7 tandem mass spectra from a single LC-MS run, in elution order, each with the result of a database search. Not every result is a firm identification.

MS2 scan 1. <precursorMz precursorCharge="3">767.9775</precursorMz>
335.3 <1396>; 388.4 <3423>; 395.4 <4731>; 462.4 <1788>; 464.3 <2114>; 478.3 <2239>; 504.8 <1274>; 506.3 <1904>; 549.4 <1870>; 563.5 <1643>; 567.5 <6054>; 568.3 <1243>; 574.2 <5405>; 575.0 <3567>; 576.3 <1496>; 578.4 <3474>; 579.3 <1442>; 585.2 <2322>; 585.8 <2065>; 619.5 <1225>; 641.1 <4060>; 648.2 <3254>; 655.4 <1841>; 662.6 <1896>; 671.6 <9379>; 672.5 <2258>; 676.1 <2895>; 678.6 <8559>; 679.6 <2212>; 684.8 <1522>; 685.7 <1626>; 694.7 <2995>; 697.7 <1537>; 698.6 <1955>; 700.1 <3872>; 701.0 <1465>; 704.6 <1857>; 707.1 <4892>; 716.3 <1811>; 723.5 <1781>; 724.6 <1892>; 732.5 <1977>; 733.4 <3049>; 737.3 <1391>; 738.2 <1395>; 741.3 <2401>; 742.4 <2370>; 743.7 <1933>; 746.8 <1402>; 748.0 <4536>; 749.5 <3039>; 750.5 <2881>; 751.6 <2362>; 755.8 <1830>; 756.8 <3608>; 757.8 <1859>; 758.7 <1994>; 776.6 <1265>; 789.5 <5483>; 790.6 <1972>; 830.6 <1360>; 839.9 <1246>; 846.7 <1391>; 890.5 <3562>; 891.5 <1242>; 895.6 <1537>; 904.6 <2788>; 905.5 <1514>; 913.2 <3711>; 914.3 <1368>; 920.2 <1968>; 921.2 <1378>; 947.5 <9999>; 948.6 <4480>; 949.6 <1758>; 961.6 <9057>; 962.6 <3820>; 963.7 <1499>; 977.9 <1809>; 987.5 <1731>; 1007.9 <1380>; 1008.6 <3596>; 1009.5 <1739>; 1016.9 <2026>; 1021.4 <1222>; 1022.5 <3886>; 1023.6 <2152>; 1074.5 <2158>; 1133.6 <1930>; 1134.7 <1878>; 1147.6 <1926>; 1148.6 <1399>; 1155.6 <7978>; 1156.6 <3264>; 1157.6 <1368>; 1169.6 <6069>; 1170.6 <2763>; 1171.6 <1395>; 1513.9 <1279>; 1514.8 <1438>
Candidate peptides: no confident match

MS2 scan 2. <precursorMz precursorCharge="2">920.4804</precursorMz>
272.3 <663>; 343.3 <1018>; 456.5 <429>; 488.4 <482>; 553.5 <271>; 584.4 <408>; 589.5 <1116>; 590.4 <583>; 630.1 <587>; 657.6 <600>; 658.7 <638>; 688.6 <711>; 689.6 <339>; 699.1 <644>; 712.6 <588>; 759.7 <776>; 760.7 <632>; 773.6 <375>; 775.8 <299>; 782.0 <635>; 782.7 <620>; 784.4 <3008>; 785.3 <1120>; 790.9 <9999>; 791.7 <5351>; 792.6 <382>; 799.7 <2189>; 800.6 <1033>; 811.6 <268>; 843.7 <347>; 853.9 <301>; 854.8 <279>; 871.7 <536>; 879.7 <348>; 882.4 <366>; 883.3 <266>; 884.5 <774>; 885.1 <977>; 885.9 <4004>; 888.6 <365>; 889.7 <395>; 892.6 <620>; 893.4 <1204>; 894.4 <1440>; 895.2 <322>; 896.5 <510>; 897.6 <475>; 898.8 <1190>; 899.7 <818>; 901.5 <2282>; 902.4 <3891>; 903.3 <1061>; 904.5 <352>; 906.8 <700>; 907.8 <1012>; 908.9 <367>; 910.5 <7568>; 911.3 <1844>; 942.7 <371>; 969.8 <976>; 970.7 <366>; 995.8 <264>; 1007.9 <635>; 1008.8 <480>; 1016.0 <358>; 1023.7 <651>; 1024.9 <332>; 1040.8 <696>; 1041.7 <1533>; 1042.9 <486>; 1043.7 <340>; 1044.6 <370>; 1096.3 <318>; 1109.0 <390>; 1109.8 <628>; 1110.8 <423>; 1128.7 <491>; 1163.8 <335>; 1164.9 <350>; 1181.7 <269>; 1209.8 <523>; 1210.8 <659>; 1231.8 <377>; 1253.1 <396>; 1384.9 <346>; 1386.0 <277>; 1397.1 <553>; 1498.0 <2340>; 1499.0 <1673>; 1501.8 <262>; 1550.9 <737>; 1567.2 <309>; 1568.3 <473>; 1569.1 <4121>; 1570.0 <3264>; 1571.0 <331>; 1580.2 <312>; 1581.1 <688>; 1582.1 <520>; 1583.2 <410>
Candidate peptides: no reliable match

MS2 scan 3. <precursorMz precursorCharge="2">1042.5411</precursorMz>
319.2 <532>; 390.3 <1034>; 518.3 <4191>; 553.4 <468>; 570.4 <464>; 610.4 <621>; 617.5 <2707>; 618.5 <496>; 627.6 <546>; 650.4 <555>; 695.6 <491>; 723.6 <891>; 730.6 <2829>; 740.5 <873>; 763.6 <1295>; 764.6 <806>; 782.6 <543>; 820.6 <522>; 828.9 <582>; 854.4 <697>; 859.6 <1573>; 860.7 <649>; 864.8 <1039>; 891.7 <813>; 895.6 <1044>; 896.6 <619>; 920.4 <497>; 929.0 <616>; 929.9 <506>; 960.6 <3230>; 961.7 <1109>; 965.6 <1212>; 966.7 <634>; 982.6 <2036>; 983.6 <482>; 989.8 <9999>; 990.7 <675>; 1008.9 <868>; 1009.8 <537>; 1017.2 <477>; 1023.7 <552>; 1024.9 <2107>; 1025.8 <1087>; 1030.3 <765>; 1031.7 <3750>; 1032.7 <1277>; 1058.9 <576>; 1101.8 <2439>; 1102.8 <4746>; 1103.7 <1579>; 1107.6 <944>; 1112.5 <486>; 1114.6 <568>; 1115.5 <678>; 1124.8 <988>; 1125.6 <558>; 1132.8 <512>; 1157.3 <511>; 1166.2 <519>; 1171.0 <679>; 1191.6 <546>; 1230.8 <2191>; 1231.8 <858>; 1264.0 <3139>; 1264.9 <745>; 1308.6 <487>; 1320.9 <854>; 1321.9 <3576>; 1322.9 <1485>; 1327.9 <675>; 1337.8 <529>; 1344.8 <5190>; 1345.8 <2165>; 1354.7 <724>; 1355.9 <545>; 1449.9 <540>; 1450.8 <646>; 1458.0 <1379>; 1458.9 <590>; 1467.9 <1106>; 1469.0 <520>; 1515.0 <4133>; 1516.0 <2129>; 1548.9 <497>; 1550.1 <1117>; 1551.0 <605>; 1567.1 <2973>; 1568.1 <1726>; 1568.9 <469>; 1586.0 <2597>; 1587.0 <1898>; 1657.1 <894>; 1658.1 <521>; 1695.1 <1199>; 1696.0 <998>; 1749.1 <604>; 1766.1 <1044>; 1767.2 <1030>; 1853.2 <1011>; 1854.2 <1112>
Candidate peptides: no reliable match

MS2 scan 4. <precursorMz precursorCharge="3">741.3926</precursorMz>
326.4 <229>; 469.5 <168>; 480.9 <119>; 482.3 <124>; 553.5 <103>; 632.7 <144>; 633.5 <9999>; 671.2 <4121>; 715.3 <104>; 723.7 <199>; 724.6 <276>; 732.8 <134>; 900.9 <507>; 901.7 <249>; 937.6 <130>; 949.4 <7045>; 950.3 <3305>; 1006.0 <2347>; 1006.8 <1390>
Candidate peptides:
- VLLPPEALHWEPD[+57.0215]DAPIPR (20%)
- VLLPPEALHWEPDD[+57.0215]APIPR (15%)
Ion assignments for the first candidate:
* 326.4 = b3
* 553.5 = y5
* 633.5 = y16(3+)
* 900.9 = y15(2+)
* 937.6 = y8
* 949.4 = y16(2+)
* 1006.0 = y17(2+)

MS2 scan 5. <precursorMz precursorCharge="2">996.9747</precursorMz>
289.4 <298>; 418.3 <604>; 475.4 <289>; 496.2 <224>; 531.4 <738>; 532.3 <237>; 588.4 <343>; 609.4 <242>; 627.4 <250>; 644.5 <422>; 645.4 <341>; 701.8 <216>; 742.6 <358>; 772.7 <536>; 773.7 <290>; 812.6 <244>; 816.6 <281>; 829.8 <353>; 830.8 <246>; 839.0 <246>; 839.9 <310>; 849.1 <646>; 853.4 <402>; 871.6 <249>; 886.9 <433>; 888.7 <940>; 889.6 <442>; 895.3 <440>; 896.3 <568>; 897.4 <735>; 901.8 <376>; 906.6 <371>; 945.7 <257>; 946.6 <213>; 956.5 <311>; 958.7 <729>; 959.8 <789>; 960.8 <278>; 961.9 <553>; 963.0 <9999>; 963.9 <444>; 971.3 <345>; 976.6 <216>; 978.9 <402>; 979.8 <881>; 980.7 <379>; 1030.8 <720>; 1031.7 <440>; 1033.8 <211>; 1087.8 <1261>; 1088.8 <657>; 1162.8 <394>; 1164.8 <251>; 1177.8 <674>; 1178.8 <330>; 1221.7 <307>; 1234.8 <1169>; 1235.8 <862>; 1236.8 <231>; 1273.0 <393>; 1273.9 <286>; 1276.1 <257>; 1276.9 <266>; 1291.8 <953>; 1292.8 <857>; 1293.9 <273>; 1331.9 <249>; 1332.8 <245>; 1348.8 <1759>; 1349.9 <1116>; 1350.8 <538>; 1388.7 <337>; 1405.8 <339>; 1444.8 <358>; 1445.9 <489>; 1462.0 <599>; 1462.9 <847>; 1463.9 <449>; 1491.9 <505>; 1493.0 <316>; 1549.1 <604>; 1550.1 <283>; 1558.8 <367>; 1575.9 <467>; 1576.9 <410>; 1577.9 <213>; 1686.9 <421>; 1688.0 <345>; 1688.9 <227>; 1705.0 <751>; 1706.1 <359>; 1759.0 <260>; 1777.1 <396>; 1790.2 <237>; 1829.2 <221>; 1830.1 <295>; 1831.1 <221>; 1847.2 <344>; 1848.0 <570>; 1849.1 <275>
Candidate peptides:
- EADESLNFEE[+57.0215]QILEAAK (50%)
- EADESLNFE[+57.0215]EQILEAAK (20%)
Ion assignments for the first candidate:
* 289.4 = y3
* 418.3 = y4
* 531.4 = y5
* 627.4 = b6-H2O
* 644.5 = y6
* 742.6 = b7-NH3
* 772.7 = y7
* 773.7 = y7 iso1
* 906.6 = b8
* 958.7 = y8
* 1087.8 = y9
* 1088.8 = y9 iso1
* 1221.7 = b10
* 1234.8 = y10
* 1235.8 = y10 iso1
* 1348.8 = y11
* 1349.9 = y11 iso1
* 1445.9 = b12-NH3
* 1462.0 = y12
* 1462.9 = b12
* 1463.9 = b12 iso1
* 1549.1 = y13
* 1550.1 = y13 iso1
* 1558.8 = b13-NH3
* 1575.9 = b13
* 1576.9 = b13 iso1
* 1686.9 = b14-H2O
* 1705.0 = b14
* 1706.1 = b14 iso1
* 1759.0 = b15-NH3
* 1830.1 = b16-NH3
* 1831.1 = b16-NH3 iso1

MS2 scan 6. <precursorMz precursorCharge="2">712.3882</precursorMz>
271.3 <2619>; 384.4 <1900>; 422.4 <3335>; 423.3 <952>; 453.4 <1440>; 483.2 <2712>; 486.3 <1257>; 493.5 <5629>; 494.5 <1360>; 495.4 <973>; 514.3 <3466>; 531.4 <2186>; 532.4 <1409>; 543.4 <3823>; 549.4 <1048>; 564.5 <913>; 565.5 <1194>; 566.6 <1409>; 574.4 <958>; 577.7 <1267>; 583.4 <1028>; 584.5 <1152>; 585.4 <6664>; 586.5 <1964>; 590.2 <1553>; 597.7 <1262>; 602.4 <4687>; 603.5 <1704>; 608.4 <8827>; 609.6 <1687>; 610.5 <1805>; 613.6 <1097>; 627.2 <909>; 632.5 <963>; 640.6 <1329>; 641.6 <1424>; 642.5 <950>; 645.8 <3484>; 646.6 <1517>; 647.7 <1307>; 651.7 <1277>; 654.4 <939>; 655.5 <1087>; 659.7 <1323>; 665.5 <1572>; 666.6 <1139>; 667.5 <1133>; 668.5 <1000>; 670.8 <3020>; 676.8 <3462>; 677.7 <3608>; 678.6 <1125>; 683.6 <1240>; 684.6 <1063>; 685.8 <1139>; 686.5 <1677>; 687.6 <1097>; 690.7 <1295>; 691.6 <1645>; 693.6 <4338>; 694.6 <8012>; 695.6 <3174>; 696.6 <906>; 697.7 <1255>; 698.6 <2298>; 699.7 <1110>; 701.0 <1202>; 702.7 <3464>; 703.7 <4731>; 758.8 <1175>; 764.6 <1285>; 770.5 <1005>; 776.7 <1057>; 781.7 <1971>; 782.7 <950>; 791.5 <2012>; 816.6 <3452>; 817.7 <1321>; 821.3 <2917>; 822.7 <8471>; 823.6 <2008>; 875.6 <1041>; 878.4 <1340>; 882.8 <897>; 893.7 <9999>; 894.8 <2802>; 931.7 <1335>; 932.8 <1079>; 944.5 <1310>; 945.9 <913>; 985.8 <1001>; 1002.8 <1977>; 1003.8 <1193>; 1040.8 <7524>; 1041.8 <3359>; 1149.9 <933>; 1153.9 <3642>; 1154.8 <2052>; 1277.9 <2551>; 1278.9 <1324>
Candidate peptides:
- [+57.0215]-GGVLFAITDAFQK (35%)
Ion assignments:
* 271.3 = b3
* 384.4 = b4
* 422.4 = y3
* 423.3 = y3 iso1
* 493.5 = y4
* 494.5 = y4 iso1
* 531.4 = b5
* 577.7 = y10(2+)
* 584.5 = b6-H2O
* 602.4 = b6
* 603.5 = b6 iso1
* 608.4 = y5
* 609.6 = y5 iso1
* 627.2 = y11(2+)
* 655.5 = y12(2+)
* 703.7 = prec-H2O(2+)
* 816.6 = b8
* 817.7 = b8 iso1
* 822.7 = y7
* 823.6 = y7 iso1
* 893.7 = y8
* 894.8 = y8 iso1
* 931.7 = b9
* 1002.8 = b10
* 1003.8 = b10 iso1
* 1040.8 = y9
* 1041.8 = y9 iso1
* 1153.9 = y10
* 1154.8 = y10 iso1
* 1277.9 = b12
* 1278.9 = b12 iso1

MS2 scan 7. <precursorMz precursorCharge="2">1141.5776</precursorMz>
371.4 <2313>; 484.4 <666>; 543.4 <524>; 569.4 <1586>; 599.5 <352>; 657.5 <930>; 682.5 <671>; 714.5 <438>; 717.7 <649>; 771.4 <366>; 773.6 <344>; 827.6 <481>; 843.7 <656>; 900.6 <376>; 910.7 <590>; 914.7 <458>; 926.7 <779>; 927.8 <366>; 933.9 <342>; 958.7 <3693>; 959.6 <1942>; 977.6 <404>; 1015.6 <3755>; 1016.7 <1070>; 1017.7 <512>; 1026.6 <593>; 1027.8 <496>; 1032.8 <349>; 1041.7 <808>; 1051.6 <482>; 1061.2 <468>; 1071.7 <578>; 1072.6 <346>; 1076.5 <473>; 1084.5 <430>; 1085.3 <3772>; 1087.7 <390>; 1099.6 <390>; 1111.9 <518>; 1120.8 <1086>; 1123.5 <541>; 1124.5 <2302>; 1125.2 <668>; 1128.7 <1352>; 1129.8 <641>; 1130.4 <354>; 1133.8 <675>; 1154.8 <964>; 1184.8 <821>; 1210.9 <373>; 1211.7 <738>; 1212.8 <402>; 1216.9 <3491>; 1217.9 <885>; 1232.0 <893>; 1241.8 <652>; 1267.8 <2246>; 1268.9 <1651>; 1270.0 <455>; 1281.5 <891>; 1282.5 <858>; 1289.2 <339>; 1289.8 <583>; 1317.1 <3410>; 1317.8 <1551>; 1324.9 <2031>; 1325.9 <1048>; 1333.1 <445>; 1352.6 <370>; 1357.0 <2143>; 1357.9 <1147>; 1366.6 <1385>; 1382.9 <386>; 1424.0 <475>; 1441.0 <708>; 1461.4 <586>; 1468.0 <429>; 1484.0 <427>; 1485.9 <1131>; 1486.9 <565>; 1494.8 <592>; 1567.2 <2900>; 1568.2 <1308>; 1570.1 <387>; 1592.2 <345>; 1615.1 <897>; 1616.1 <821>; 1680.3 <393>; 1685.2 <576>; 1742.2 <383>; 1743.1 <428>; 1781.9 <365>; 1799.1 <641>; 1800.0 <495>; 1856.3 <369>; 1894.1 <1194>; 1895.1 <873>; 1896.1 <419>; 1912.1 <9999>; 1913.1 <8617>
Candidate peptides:
- ALEILQEEDLIDED[+57.0215]DIPVR (35%)
- ALEILQEEDLIDE[+57.0215]DDIPVR (20%)
- ALEILQEEDLID[+57.0215]EDDIPVR (10%)
- ALEILQEEDLIDEDD[+57.0215]IPVR (10%)
Ion assignments for the first candidate:
* 371.4 = y3
* 484.4 = y4
* 599.5 = y5
* 771.4 = y6
* 900.6 = y7
* 926.7 = b8
* 927.8 = b8 iso1
* 1015.6 = y8
* 1016.7 = y8 iso1
* 1041.7 = b9
* 1128.7 = y9
* 1129.8 = y9 iso1
* 1154.8 = b10
* 1241.8 = y10
* 1267.8 = b11
* 1268.9 = b11 iso1
* 1357.0 = y11
* 1357.9 = y11 iso1
* 1382.9 = b12
* 1485.9 = y12
* 1486.9 = y12 iso1
* 1494.8 = b13-NH3
* 1781.9 = b15-NH3
* 1799.1 = b15
* 1800.0 = b15 iso1
* 1894.1 = b16-H2O
* 1895.1 = b16-H2O iso1
* 1912.1 = b16
* 1913.1 = b16 iso1

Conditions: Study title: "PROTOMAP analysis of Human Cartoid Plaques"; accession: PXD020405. Origin (species): Homo sapiens. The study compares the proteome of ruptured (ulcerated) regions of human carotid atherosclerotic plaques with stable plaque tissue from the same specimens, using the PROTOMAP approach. 100 µg protein extract separated on 10% SDS-PAGE; each lane cut into 22 bands, in-gel trypsin digestion; label-free LC-MS/MS on LTQ or LTQ Orbitrap Velos. Recorded for this sample: material: carotid atherosclerotic plaque tissue; clinical group: carotid atherosclerosis; method: SDS-PAGE in-gel tryptic digest, label-free LC-MS/MS; fraction: gel band 1. Digestion enzyme: trypsin. Which fragmentation method? CID. Fragment m/z values are accurate only to about 0.5.